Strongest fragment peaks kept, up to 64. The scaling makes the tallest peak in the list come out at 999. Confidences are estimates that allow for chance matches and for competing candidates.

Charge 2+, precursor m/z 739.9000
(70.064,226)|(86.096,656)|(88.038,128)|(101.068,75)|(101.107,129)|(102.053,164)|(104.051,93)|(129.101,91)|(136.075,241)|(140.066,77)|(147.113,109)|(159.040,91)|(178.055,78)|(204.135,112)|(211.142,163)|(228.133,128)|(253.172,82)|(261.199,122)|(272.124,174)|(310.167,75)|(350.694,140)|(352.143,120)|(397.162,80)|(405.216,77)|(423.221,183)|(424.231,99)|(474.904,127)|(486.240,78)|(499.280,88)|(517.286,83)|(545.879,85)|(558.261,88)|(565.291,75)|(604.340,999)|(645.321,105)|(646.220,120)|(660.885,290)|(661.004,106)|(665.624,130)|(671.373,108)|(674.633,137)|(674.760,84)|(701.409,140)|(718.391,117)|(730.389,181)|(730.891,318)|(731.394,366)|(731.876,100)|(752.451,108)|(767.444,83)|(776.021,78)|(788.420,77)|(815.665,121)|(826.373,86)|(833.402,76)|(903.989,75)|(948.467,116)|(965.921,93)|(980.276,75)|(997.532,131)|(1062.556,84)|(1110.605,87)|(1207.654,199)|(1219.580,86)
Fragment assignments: imm. P (70.064) | imm. L/I (86.096) | imm. D (88.038) | imm. K (101.107) | y(1)-H2O (129.101) | y(1) (147.113) | b(1) (159.040) | internal IP (211.142) | b(2) (272.124) | y(4)-H2O (499.280) | b(5)-H2O (565.291) | y(10)^2 (604.340) | y(11)^2 (660.885) | parent-H2O^2 (730.891) | parent-NH3^2 (731.394) | y(6) (767.444) | y(8) (997.532) | y(9) (1110.605) | y(10) (1207.654) | b(10) (1219.580)
Plausible peptides:
1) [Carbamyl]-DIPLTEHIQELK (confidence 0.80)
Precursor neutral mass: 1477.785 Da

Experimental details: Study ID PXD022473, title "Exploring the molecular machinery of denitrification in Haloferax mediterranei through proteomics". Taxonomy: Haloferax mediterranei ATCC 33500. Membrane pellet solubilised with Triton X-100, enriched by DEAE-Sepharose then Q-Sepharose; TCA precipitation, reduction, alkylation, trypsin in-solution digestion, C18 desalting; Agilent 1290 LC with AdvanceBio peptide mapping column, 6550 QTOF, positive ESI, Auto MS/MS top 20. Conditions of this sample: strain: R-4 (ATCC 33500); material: membrane fraction (detergent micelles); genotype: wild type; treatment: anaerobic with 50 mM nitrate (denitrifying); time: 6 days anaerobic incubation; medium: 20% salt water with 0.5% yeast extract; extract: Triton X-100 solubilised membrane proteins; method: reversed-phase peptide LC, positive ESI QTOF, Auto MS/MS. The proteins underwent trypsin digestion. How were the ions fragmented? By CID.